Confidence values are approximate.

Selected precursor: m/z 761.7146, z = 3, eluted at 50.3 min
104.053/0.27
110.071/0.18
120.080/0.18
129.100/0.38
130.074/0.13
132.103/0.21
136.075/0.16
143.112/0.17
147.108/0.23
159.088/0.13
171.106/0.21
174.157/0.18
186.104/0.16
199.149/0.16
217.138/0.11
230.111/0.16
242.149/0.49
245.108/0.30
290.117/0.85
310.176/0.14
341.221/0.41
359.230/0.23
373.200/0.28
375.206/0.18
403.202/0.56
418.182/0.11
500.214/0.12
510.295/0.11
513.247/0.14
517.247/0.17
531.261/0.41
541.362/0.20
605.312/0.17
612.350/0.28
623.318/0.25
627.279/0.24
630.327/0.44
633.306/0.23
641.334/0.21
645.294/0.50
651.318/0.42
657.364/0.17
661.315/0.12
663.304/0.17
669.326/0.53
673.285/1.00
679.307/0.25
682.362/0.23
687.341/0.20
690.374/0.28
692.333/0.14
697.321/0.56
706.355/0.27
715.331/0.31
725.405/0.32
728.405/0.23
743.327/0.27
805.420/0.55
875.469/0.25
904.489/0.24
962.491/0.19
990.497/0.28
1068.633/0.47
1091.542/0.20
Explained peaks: 310.176 y2, 510.295 y4, 657.364 y5, 728.405 y6, 875.469 y7, 990.497 y8, 1091.542 y9, 706.355 b7, 805.420 b8, 904.489 b9, 517.247 b5-NH3, 531.261 b11-NH3++, 110.071 imm H, 120.080 imm F, 136.075 imm Y
Suggested sequence: LPAHN[+0.9840]TAVVSSNTDFAFSLYK (0.85); else something unlisted (0.15)
Modified residues: deamidation on N5
Monoisotopic mass: 2282.1219 Da
Precursor error: +0.0 ppm
Share of listed intensity explained: 20%
Bond coverage: 10 of 20
Observed mass: 2282.122 Da

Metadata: The digesting enzyme was trypsin.